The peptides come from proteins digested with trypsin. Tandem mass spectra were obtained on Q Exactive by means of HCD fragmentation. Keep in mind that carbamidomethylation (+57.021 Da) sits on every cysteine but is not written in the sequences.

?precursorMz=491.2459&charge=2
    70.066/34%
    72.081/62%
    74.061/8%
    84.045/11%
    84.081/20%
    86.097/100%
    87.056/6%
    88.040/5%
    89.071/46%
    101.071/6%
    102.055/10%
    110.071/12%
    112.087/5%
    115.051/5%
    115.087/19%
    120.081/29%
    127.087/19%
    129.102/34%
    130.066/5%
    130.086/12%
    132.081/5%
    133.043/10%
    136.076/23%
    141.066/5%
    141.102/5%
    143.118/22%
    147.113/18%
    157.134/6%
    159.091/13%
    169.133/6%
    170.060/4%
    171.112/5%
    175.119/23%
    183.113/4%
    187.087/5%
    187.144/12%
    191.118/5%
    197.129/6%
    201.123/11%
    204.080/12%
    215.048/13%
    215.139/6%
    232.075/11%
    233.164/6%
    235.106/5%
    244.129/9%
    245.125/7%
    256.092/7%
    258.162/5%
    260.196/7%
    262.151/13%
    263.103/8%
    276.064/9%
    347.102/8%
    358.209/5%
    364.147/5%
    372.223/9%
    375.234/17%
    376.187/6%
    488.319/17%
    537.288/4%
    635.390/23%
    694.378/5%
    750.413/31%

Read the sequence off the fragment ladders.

The 2+ precursor ion, m/z 491.2459, has neutral mass 980.477 Da.

The y series goes from the C-terminus, and its starting value is water plus a proton (19.018):
y1 175.119: +156.101 = R
y2 262.151: +87.032 = S
y3 375.234: +113.083 = L/I
y4 488.319: +113.085 = L/I
y5 635.390: +147.071 = F
y6 750.413: +115.023 = D
Beyond the last y ion, up to the whole peptide (MH+): 231.07 = a gap that could be A + C(+57.02)

Here is the b series, read from the N-terminus and starting from a proton (1.007):
b2 232.075: +231.068 = a gap that could be A + C(+57.02)
b3 347.102: +115.027 = D

These singly charged ions give only part of the sequence: <231.068>DFLLSR. L = Leu or Ile.

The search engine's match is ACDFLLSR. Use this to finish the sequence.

- AC[Carbamidomethyl]: calculated 231.068, observed 231.068
Its calculated mass is 980.475 Da, and the precursor gives 980.477.

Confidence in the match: high
Interpreted peaks: immonium L/I (86.097), immonium D (88.040), immonium R-NH3 (112.087), immonium F (120.081), immonium C(cam) (133.043), y1 (175.119), a2 (204.080), b2 (232.075), y2-NH3 (245.125), y2 (262.151), b3 (347.102), y3-NH3 (358.209), y3 (375.234), int(DFL) (376.187), y4 (488.319), y5 (635.390), y6 (750.413)